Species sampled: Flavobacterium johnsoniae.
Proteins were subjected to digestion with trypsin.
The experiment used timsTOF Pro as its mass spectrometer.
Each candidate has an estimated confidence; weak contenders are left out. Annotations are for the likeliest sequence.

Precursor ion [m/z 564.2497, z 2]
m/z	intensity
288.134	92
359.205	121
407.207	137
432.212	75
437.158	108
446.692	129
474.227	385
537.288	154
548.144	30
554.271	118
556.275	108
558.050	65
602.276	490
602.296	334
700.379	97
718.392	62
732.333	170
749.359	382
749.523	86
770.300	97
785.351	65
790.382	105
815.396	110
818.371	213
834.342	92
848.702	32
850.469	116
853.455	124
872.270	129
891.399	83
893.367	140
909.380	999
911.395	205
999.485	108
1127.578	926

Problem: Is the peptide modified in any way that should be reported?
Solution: Yes, the peptide is modified: carbamidomethylation on C3.

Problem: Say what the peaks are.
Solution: 909.380 (y7), 474.227 (y4), 749.359 (y6), 602.296 (y5), 732.333 (y6-NH3), 446.692 (y7-NH3²⁺), 359.205 (y3)

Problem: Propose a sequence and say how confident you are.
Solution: AFC[Carbamidomethyl]FQDSPR
Reliability: 99%
Not ruled out: -

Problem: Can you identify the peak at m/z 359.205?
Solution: The ion y3 accounts for m/z 359.205: the last 3 residues (SPR), charge 1+.

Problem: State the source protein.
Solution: succinate dehydrogenase (sdhA, A0A1J7BXZ7), residues 61 to 69; number of other genes with the same peptide: 1.

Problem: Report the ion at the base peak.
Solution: The peak at m/z 909.380 comes from y7, that is, the last 7 residues (CFQDSPR), charge 1+.